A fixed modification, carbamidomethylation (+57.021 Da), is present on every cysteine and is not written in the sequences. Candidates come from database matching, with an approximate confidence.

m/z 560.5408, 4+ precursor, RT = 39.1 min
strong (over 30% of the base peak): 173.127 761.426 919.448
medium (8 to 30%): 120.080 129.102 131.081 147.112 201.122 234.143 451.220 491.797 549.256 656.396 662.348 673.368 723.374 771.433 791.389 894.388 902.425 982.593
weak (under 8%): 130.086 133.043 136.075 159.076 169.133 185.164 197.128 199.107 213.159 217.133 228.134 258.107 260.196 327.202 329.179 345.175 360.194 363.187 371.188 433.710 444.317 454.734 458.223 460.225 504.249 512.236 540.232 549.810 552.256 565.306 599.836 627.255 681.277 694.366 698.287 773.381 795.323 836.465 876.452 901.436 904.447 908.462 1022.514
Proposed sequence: ASCLHEPVFTDPTKPDIALK (prob. 99%)
PTMs: only the fixed ones
Intensity explained: 32%
Bond coverage: 10 of 19
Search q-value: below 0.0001
Measured neutral mass: 2238.134 Da
Assignments:
mz,ion
147.112,y1
260.196,y2
444.317,y4
656.396,y6
982.593,y9
491.797,y9²⁺
599.836,y11²⁺
673.368,y12²⁺
771.433,y14²⁺
694.366,y18³⁺
723.374,y19³⁺
159.076,b2
698.287,b6
129.102,y1-H2O
130.086,y1-NH3
512.236,b9-H2O²⁺
131.081,a2
327.202,int PTK
120.080,imm. F
133.043,imm. C(cam)

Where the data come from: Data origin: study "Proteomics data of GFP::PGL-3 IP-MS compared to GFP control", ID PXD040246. The material is from Caenorhabditis elegans. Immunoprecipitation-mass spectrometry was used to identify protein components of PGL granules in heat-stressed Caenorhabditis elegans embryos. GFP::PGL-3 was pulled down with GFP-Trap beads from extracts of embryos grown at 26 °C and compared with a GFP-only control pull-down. Conditions of this sample: material: embryos; treatment: heat stress (26 °C); extract: GFP-Trap immunoprecipitation. The proteins had been digested by trypsin. Mass spectrometer: Orbitrap Exploris 480. Fragmentation method: HCD.